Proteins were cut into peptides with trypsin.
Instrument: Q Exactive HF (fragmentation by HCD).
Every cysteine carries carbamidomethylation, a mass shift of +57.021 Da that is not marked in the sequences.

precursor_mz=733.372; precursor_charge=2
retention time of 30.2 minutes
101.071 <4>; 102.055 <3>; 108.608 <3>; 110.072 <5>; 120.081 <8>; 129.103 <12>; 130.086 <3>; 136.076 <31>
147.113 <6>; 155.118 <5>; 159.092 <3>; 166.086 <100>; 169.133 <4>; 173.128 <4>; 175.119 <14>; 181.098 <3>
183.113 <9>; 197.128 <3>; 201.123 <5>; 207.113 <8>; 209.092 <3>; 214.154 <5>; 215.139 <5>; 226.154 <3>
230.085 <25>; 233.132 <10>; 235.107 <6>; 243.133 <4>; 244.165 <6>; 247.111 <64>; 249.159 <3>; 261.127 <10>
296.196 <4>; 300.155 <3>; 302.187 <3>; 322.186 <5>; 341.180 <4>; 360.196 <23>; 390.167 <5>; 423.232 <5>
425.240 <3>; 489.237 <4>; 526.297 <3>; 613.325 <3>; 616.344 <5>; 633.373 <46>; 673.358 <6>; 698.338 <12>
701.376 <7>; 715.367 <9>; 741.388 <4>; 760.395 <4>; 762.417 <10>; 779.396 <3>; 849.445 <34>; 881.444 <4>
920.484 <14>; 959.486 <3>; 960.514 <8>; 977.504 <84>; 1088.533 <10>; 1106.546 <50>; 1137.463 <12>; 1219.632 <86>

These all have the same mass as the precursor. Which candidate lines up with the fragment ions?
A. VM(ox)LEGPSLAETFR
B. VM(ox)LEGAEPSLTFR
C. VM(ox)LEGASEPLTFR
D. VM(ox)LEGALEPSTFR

The peptide is VM(ox)LEGASEPLTFR (C).

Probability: 99%
Fragment ions: Imm-E (102.055), Imm-F (120.081), y1 (175.119), b2-CH4SO (183.113), int(LT-H2O) (197.128), int(LT) (215.139), int(M(ox)L-CO) (233.132), int(LE) (243.133), b2 (247.111), int(M(ox)L) (261.127), b3-CH4SO (296.196), int(LEG) (300.155), y2 (322.186), b3 (360.196), int(M(ox)LE) (390.167), y3 (423.232), b4-CH4SO (425.240), b4 (489.237), y5-NH3 (616.344), y5 (633.373), precursor-CH4SO^2+ (701.376), y6 (762.417), y7 (849.445), y8 (920.484), y9-H2O (959.486), y9 (977.504), y10-H2O (1088.533), y10 (1106.546), y11 (1219.632)